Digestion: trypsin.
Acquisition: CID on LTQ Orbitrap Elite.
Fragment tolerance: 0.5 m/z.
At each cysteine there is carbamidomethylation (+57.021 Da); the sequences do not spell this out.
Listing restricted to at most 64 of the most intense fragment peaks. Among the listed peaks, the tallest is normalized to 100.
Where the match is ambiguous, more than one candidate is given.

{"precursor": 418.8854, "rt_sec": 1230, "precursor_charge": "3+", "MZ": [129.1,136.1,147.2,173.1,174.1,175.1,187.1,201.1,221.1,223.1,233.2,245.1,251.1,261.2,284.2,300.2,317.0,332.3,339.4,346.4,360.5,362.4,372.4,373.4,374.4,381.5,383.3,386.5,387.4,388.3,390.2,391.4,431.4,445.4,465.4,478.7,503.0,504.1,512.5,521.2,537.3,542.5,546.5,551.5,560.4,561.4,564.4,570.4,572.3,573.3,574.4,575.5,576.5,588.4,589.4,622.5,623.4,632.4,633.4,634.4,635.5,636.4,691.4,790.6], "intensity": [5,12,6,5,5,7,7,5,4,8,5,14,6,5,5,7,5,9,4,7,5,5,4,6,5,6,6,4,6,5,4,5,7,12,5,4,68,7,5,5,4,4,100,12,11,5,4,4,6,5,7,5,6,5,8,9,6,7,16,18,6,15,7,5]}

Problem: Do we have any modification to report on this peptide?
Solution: None.

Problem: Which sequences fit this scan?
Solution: YSDVVMEVGKK
Certainty: 0.99

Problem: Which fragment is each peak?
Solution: y10++ = 546.5 | y9++ = 503.0 | y8++ = 445.4 | imm(Y) = 136.1 | y5 = 560.4 | y3 = 332.3 | a2 = 223.1 | y4 = 431.4 | y6 = 691.4 | y1 = 147.2 | b2 = 251.1 | y5 isotope = 561.4 | y7 = 790.6 | b5 = 564.4

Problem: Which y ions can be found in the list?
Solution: y1, y3, y4, y5, y6, y7, y8, y9 and y10.

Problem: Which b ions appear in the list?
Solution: b2 and b5.

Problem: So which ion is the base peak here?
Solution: The peak at m/z 546.5 comes from y10++, that is, the last 10 residues (SDVVMEVGKK), charge 2+.